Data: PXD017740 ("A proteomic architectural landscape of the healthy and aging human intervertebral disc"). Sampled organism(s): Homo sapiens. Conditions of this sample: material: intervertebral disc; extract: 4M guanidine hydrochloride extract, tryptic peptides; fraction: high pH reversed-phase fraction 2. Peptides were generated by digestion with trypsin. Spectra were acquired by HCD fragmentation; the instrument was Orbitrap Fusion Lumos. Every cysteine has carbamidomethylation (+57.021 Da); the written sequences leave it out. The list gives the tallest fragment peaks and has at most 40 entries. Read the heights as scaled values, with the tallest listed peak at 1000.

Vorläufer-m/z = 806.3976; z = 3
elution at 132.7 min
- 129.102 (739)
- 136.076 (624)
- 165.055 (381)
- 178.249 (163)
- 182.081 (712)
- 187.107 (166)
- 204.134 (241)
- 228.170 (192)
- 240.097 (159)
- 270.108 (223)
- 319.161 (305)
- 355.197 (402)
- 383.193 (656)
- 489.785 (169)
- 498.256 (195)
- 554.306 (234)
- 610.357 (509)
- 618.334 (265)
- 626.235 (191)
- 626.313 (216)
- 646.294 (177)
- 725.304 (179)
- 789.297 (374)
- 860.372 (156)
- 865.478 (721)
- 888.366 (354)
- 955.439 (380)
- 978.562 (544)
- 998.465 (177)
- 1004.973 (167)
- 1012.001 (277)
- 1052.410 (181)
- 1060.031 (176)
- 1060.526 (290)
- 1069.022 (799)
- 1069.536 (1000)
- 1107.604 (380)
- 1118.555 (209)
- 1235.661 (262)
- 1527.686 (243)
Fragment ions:
182.08 → y1 +Y
646.29 → y5
228.17 → b2 +KV
610.36 → b6
865.48 → b9 +PSA
978.56 → b10 +L
489.79 → b10^2+
1107.60 → b11 +E
554.31 → b11^2+
1235.66 → b12 +Q
618.33 → b12^2+
1012.00 → b18^2+
1069.02 → b19^2+ +N
1118.56 → b20^2+ +V
888.37 → y7-H2O
1052.41 → y8-NH3
270.11 → internal-PDG
355.20 → internal-GLPS
383.19 → internal-PDGL
498.26 → internal-PSALE
626.31 → internal-PSALEQ
136.08 → imm Y
Candidates:
1. KVPDGLPSALEQLYMEHNNVY	firm
Molecular formula: C108H165N27O34S
Mass error: -1.0 ppm
Explained intensity: 60%
Bond coverage: 10 of 20
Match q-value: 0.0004
Protein match: Fibromodulin (FMOD, Q06828)
Protein positions: 237-257
Species: Homo sapiens
Neutral mass: 2416.171 Da
Peptide ends: one end was not made by the enzyme
Order taken from the database: K1-V2, P3-L6, P7-A9, L13-E16, H17-N18